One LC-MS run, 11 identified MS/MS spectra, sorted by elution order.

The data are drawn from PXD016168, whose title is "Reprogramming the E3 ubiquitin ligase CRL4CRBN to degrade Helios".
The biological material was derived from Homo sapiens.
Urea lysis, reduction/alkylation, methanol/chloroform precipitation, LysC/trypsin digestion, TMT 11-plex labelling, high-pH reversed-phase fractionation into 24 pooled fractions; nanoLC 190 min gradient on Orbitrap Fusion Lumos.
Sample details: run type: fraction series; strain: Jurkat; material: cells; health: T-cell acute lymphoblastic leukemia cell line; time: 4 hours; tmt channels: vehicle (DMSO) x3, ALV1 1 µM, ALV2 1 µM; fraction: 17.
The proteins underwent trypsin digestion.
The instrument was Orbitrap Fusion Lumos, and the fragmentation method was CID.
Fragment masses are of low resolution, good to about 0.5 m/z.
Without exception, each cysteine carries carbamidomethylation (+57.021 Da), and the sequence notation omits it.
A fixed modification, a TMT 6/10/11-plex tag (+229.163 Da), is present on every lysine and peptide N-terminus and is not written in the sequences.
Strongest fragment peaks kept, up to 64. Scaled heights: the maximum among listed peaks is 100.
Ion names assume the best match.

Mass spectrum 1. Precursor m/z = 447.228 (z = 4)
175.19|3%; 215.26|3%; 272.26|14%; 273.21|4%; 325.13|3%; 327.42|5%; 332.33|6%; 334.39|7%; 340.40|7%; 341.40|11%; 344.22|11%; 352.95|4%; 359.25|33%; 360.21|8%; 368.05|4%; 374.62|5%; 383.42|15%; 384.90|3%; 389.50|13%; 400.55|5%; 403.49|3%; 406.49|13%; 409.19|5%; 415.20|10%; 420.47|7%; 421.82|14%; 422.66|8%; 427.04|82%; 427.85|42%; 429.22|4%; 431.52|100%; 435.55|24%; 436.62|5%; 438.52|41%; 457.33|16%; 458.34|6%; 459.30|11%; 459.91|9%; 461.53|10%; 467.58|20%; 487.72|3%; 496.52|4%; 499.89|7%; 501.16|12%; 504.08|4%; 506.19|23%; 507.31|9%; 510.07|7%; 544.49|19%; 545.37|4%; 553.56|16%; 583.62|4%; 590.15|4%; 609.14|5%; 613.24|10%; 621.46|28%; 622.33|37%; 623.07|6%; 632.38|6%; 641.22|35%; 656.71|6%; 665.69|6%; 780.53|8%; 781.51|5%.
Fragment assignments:
175.19	y1 +R
272.26	y2 +P
359.25	y3 +S
506.19	y4 +F
621.46	y5 +D
384.90	y6 2+ +M[Oxidation]
435.55	y7 2+ +T
553.56	y9 2+ +VH
415.20	y10 3+ +H
344.22	b1 +N
457.33	b2 +I
341.40	b4 2+ +SH
780.53	b5 +V
459.30	b6 2+ +H
389.50	b8 3+ +TM[Oxidation]
641.22	b9 2+ +D
544.49	b3 or y9-H2O 2+
360.21	y3 isotope
458.34	b2 isotope
507.31	y4 isotope
What it could be:
1) NISHVHTM[Oxidation]DFSPR | very strong, 99%
Molecular formula: C74[13C]4H121N22[15N]O23S; Bond coverage: 12 of 12

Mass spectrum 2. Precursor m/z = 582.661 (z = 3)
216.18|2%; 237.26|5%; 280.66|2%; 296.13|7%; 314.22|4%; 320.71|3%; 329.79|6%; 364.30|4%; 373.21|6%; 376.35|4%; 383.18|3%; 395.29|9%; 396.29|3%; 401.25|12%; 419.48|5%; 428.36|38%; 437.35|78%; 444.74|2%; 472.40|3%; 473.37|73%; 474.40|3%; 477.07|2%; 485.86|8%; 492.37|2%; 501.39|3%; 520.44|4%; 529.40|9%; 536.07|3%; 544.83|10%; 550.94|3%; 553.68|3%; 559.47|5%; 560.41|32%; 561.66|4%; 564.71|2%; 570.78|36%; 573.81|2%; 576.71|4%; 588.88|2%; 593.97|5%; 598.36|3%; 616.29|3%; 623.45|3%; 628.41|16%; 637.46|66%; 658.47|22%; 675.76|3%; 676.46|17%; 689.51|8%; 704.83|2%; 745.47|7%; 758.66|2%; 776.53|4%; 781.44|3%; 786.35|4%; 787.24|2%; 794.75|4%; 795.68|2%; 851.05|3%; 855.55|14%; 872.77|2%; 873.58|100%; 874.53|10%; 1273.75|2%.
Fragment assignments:
376.35	y1 +K
473.37	y2 +P
237.26	y2 2+
560.41	y3 +S
689.51	y4 +E
776.53	y5 +S
501.39	y7 2+ +QP
544.83	y8 2+ +S
559.47	b3 +VET
658.47	b4 +V
745.47	b5 +S
485.86	b7 2+ +QP
529.40	b8 2+ +S
593.97	b9 2+ +E
1273.75	b10 +S
637.46	b10 2+
520.44	b8-H2O 2+
628.41	b10-H2O 2+
428.36	b6-H2O 2+ or y6-H2O 2+
437.35	y6 2+ or b6 2+
855.55	b6-H2O or y6-H2O
873.58	y6 or b6
474.40	y2 isotope
What it could be:
1) VETVSQPSESPK | very strong, 99%
Molecular formula: C70[13C]8H130N16[15N]2O26; Bond coverage: 8 of 11

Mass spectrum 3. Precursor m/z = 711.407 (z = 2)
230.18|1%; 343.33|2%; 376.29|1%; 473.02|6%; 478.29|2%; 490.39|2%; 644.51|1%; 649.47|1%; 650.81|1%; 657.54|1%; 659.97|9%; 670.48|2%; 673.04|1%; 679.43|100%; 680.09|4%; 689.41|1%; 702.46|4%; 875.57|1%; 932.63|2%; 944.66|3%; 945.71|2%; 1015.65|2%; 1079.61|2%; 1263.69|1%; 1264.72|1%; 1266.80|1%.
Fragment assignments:
376.29	y1 +K
932.63	y7
343.33	b1 +L
490.39	b2 +M[Oxidation]
702.46	parent-H2O 2+
What it could be:
1) LM[Oxidation]GPETTAK | strong, 90%
Molecular formula: C56[13C]8H110N12[15N]2O19S; Bond coverage: 3 of 8

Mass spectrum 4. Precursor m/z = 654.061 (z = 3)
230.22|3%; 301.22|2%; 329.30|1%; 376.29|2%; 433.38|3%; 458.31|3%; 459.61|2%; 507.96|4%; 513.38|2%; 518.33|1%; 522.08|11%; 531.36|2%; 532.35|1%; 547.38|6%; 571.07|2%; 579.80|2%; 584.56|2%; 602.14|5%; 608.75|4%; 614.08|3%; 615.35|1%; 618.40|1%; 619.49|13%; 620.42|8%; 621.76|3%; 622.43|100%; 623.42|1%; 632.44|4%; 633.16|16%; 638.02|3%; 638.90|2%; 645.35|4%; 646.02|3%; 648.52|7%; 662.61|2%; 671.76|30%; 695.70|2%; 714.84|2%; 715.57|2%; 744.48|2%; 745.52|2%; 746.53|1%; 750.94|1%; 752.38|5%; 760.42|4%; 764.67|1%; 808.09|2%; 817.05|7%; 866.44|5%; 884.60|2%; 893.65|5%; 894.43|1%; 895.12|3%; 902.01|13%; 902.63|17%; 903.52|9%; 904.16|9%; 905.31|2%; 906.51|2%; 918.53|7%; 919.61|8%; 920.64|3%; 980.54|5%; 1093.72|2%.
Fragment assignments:
376.29	y1 +K
433.38	y2 +G
619.49	y4 +SV
918.53	y7 +PSD
695.70	y9 2+ +NK
458.31	b2 +VE
522.08	b5 2+ +LNK
614.08	b7 2+ +PS
671.76	b8 2+ +D
301.22	a1
What it could be:
1) VELNKPSDSVGK | very strong, 99%
Molecular formula: C78[13C]12H153N18[15N]3O26; Bond coverage: 7 of 11

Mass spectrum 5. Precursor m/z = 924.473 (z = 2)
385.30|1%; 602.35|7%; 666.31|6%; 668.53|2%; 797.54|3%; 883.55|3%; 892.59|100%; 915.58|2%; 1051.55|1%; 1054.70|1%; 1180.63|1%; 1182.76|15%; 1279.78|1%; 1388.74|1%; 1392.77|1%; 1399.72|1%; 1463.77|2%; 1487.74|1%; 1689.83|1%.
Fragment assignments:
385.30	y3 +PLR
668.53	y6 +VLA
797.54	y7 +E
1054.70	y10 +GAE
1182.76	y12 +GA
666.31	b4
1051.55	b9
1180.63	b10 +E
1392.77	b12 +VL
1463.77	b13 +A
What it could be:
1) SSM[Oxidation]DGAGAEEVLAPLR | strong, 90%
Molecular formula: C74[13C]4H131N20[15N]O28S; Bond coverage: 6 of 15

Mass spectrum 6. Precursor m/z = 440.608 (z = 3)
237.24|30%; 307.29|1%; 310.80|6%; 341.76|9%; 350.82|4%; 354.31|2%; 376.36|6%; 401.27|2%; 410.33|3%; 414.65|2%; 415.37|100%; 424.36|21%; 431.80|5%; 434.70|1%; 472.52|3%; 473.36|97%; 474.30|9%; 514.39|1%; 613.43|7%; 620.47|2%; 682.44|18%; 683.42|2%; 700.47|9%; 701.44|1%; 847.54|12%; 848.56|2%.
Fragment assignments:
376.36	y1 +K
473.36	y2 +P
237.24	y2 2+
620.47	y3 +F
310.80	y3 2+
354.31	y4 2+ +S
514.39	b3 +NLG
613.43	b4 +V
700.47	b5 +S
350.82	b5 2+
847.54	b6 +F
424.36	b6 2+
682.44	b5-H2O
341.76	b5-H2O 2+
415.37	b6-H2O 2+
474.30	y2 isotope
701.44	b5 isotope
848.56	b6 isotope
What it could be:
1) NLGVSFPK | very strong, 99%
Molecular formula: C56[13C]8H104N12[15N]2O15; Bond coverage: 5 of 7

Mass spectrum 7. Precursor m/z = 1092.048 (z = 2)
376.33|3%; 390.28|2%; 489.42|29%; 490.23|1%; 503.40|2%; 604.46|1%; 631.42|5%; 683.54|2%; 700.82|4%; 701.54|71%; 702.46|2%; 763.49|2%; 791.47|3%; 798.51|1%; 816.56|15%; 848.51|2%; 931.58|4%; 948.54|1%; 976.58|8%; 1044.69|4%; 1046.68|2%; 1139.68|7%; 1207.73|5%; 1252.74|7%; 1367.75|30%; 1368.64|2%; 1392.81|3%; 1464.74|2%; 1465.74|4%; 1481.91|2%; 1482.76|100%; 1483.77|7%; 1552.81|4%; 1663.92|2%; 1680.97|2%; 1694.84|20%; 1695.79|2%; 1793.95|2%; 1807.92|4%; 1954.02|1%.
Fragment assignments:
376.33	y1 +K
489.42	y2 +L
604.46	y3 +D
701.54	y4 +P
816.56	y5 +D
931.58	y6 +D
1044.69	y7 +L
1207.73	y8 +Y
1392.81	y10 +GQ
1552.81	y11 +C
1793.95	y13 +IQ
390.28	b1 +C
503.40	b2 +I
631.42	b3 +Q
791.47	b4 +C
848.51	b5 +G
976.58	b6 +Q
1139.68	b7 +Y
1252.74	b8 +L
1367.75	b9 +D
1482.76	b10 +D
1694.84	b12 +PD
1807.92	b13 +L
683.54	y4-H2O
798.51	y5-H2O
1663.92	y12-NH3
1464.74	b10-H2O
1465.74	b10-NH3
763.49	a4
948.54	a6
490.23	y2 isotope
702.46	y4 isotope
1368.64	b9 isotope
1483.77	b10 isotope
1695.79	b12 isotope
What it could be:
1) CIQCGQYLDDPDLK | very strong, 99%
Molecular formula: C88[13C]8H153N21[15N]2O30S2; Bond coverage: 13 of 13

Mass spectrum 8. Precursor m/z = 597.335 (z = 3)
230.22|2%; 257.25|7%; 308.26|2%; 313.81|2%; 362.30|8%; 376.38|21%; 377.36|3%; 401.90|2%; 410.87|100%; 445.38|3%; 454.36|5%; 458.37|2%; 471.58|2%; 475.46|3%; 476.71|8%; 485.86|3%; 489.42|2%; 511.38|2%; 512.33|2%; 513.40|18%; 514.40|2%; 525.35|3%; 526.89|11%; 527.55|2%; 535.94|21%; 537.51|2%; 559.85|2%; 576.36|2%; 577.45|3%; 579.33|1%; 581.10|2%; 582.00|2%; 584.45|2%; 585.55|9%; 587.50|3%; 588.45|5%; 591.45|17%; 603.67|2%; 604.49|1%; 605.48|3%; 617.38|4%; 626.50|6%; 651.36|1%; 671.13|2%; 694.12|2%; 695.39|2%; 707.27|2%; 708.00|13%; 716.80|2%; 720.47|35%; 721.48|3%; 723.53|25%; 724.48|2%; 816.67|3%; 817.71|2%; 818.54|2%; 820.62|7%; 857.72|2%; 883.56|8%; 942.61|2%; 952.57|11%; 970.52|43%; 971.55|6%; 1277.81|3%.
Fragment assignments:
376.38	y1 +K
513.40	y2 +H
257.25	y2 2+
626.50	y3 +L
723.53	y4 +P
362.30	y4 2+
820.62	y5 +P
410.87	y5 2+
454.36	y6 2+ +S
535.94	y7 2+ +Y
458.37	b2 +DL
605.48	b3 +F
720.47	b4 +D
883.56	b5 +Y
970.52	b6 +S
485.86	b6 2+
1277.81	b9 +PPL
708.00	b10 2+ +H
526.89	y7-H2O 2+
587.50	b3-H2O
952.57	b6-H2O
525.35	b7-H2O 2+
577.45	a3
591.45	parent-H2O 3+
377.36	y1 isotope
514.40	y2 isotope
721.48	b4 isotope
724.48	y4 isotope
971.55	b6 isotope
What it could be:
1) DLFDYSPPLHK | very strong, 99%
Molecular formula: C79[13C]8H130N16[15N]2O22; Bond coverage: 9 of 10

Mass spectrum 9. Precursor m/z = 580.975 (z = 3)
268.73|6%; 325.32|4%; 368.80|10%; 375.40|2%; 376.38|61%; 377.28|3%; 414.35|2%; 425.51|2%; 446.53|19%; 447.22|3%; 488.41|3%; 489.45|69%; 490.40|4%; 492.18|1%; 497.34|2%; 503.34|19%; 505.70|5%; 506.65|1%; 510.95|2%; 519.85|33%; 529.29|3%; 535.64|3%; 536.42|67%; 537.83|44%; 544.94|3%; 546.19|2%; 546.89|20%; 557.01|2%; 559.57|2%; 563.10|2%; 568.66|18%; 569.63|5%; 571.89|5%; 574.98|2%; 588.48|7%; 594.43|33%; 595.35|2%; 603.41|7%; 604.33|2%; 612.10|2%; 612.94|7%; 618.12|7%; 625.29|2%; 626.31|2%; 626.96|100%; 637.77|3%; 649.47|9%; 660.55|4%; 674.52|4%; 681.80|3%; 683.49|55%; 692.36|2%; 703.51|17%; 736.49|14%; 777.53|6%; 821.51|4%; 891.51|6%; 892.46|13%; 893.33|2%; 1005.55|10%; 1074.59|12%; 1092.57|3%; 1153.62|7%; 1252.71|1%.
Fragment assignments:
376.38	y1 +K
536.42	y2 +C
268.73	y2 2+
649.47	y3 +L
325.32	y3 2+
736.49	y4 +S
368.80	y4 2+
377.28	b1 +M[Oxidation]
692.36	b3 +WE
821.51	b4 +E
892.46	b5 +A
446.53	b5 2+
1005.55	b6 +I
503.34	b6 2+
1092.57	b7 +S
546.89	b7 2+
603.41	b8 2+ +L
1074.59	b7-H2O
537.83	b7-H2O 2+
594.43	b8-H2O 2+
893.33	b5 isotope
What it could be:
1) M[Oxidation]WEEAISLCK | very strong, 99%
Molecular formula: C71[13C]8H127N15[15N]2O22S2; Bond coverage: 8 of 9

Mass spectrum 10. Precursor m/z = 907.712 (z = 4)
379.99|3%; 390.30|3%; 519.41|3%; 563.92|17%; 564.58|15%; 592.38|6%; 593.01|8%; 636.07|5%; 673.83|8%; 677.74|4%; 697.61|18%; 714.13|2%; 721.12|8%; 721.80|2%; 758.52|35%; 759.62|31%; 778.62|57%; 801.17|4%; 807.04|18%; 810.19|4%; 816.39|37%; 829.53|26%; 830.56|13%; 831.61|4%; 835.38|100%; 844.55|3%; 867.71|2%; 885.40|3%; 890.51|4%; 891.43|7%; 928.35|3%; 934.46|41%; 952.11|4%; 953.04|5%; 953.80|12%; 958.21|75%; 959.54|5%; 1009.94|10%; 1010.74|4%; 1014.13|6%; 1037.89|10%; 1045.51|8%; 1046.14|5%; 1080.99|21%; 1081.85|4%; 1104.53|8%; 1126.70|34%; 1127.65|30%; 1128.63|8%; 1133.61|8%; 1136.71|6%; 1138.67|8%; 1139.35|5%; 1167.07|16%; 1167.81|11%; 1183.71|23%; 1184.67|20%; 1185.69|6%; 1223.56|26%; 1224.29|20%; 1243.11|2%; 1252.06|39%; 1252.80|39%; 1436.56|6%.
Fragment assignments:
390.30	y4
519.41	y5 +E
758.52	y8 +PAA
379.99	y8 2+
829.53	y9 +A
1126.70	y12 +PAE
563.92	y12 2+
1183.71	y13 +G
592.38	y13 2+
844.55	b5
714.13	b10 2+
953.04	b14 2+
1009.94	b15 2+ +L
721.12	b17 3+ +AA
1167.07	b19 2+ +DG
1223.56	b20 2+ +L
1252.06	b21 2+ +G
1045.51	b16 2+ or y31 3+
830.56	y9 isotope
1127.65	y12 isotope
1184.67	y13 isotope
What it could be:
1) QHLHVPEQDIESYVLAADGLGPAEAPAAEASGR | very strong, 99%
Molecular formula: C155[13C]4H248N43[15N]O53; Bond coverage: 12 of 32

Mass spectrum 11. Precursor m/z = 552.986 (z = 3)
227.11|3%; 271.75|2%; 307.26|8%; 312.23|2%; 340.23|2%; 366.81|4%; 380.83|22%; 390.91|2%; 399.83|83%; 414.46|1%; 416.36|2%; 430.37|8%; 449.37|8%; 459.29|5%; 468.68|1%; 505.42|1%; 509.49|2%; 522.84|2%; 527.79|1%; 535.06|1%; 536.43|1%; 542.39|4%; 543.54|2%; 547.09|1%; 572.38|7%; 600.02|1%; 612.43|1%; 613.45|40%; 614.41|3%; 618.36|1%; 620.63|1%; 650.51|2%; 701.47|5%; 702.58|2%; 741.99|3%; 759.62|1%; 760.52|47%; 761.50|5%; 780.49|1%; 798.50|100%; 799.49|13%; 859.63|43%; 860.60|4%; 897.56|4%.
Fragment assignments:
459.29	y3 +FHR
572.38	y4 +I
701.47	y5 +E
798.50	y6 +P
399.83	y6 2+
897.56	y7 +V
449.37	y7 2+
522.84	y8 2+ +F
542.39	b3 +AIQ
271.75	b3 2+
613.45	b4 +A
307.26	b4 2+
760.52	b5 +F
380.83	b5 2+
859.63	b6 +V
430.37	b6 2+
741.99	b11 2+
543.54	b3 isotope
614.41	b4 isotope
702.58	y5 isotope
761.50	b5 isotope
799.49	y6 isotope
860.60	b6 isotope
What it could be:
1) AIQAFVPEIFHR | very strong, 99%
Molecular formula: C76[13C]4H122N19[15N]O18; Bond coverage: 8 of 11